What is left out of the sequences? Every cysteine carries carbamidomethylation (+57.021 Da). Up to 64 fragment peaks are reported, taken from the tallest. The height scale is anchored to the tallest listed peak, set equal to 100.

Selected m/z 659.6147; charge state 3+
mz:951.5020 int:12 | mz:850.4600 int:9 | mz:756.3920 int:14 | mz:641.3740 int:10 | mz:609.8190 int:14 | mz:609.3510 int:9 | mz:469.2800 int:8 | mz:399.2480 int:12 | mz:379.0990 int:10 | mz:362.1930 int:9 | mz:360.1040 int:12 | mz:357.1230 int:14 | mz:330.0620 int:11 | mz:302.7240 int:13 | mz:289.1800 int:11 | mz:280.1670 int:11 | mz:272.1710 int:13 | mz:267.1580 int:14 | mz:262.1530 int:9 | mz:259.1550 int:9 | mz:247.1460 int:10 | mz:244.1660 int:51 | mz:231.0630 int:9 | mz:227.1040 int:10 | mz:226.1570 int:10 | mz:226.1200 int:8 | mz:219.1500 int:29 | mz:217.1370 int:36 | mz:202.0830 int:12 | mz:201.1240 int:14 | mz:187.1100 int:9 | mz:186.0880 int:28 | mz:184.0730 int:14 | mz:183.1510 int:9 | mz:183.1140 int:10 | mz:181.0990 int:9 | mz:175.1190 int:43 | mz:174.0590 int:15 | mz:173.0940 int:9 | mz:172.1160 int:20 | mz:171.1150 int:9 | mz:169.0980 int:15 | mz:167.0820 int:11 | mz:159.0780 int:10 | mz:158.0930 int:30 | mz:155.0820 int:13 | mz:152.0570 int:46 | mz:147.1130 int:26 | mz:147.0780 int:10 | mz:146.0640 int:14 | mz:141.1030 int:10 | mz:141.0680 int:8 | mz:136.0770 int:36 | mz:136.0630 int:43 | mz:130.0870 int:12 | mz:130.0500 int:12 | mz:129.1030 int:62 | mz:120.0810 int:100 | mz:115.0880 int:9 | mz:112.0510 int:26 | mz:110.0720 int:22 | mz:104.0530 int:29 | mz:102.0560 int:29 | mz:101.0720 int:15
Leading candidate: [Acetyl]-MNSATSNFEVDATGVS[Phospho]PK
Confidence: 0.80
Runners-up: [Acetyl]-MNSATSNFEVDAT[Phospho]GVSPK, 0.10
These differ only in where the modification sits.
Protein's organism: Neurospora crassa
Ion assignments for the leading candidate:
102.0560 imm(E)
104.0530 imm(M)
120.0810 imm(F)
129.1030 y1-18
130.0870 y1-17
146.0640 a1
147.1130 y1
174.0590 b1
226.1570 y2-18
244.1660 y2
357.1230 b3-18
469.2800 y5-98
641.3740 y7-98
756.3920 y8-98

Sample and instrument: The analysed material came from Neurospora crassa. Experimental condition: strain: FGSC 2489; genotype: wild type; medium: Vogel's salts, pre-grown on 2% sucrose; treatment: glucomannodextrins; dose: 2 mM; time: 2 minute; extract: IMAC phosphopeptide enrichment. Proteins were digested with trypsin. Tandem mass spectra were obtained on Q Exactive.